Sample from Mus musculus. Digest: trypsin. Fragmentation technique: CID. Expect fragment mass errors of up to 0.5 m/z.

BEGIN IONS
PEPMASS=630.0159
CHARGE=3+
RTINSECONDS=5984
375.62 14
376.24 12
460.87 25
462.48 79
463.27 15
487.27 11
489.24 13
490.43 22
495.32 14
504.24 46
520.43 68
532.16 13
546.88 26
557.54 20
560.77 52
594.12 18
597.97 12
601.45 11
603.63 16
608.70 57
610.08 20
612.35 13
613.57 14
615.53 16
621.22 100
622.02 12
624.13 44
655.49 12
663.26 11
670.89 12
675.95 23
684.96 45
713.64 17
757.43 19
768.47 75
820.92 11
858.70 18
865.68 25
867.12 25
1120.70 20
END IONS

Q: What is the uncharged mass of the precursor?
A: 1887.026 Da, found by subtracting 1.00728 from the m/z and multiplying the difference by 3.

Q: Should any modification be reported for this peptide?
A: Yes. Reportable: a TMT 6/10/11-plex tag on the N-terminus and a TMT 6/10/11-plex tag on K12.

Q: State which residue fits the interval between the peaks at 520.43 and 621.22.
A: Gap of 100.79 observed, consistent with residue mass 101.05 for threonine (T).

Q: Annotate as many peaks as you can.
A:
* 621.22 = y4+
* 768.47 = y5+
* 520.43 = y3+
* 560.77 = b7++
* 504.24 = b6++
* 684.96 = b9++
* 624.13 = p-H2O+++
* 460.87 = b5++
* 675.95 = b9-H2O++
* 1120.70 = b7+
* 713.64 = b10++
* 495.32 = b6-H2O++
* 376.24 = y1+
* 622.02 = y4+ M+1

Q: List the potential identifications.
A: (+229.16)-RQYENSIFTGSK(+229.16) 99%

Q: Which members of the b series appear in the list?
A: b5, b6, b7, b9 and b10.

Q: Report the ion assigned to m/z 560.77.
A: The ion b7++ accounts for m/z 560.77: the first 7 residues (RQYENSI), charge 2+.